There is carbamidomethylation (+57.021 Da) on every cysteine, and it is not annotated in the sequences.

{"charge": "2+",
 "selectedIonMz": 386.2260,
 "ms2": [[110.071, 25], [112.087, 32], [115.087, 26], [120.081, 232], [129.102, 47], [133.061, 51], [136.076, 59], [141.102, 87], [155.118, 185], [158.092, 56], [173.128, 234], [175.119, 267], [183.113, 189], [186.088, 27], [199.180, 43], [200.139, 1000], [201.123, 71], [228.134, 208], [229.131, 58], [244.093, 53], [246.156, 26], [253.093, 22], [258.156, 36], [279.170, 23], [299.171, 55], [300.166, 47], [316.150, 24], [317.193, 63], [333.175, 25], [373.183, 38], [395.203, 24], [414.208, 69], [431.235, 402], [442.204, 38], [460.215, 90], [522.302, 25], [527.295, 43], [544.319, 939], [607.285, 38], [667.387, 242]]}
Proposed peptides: {"NIINAAR": "99%"}
Chemical formula: C32H58N12O10; Mass error: -3.2 ppm; Bond coverage: 5 of 6; Order not shown by the fragments: N1-I2
Annotated peaks:
* 200.139 = a2
* 544.319 = y5
* 431.235 = y4
* 175.119 = y1
* 228.134 = b2
* 414.208 = y4-NH3
* 317.193 = y3
* 229.131 = y2-NH3
* 158.092 = y1-NH3
* 299.171 = internal INA
* 300.166 = y3-NH3
* 527.295 = y5-NH3
* 112.087 = immonium R-NH3
* 186.088 = internal NA
* 246.156 = y2

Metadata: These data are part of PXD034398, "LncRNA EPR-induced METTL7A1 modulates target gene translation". Sample from Mus musculus. The study examines how the lncRNA EPR induces Mettl7a1 in mouse mammary gland cells and what METTL7A1 does in the cytoplasm. Mass spectrometry identified proteins co-purifying with FLAG-tagged METTL7A1 in NMuMG cells compared with mock cells, pointing to translation initiation factors and RNA-binding proteins. Digestion of the proteins employed trypsin. MS used: Q Exactive.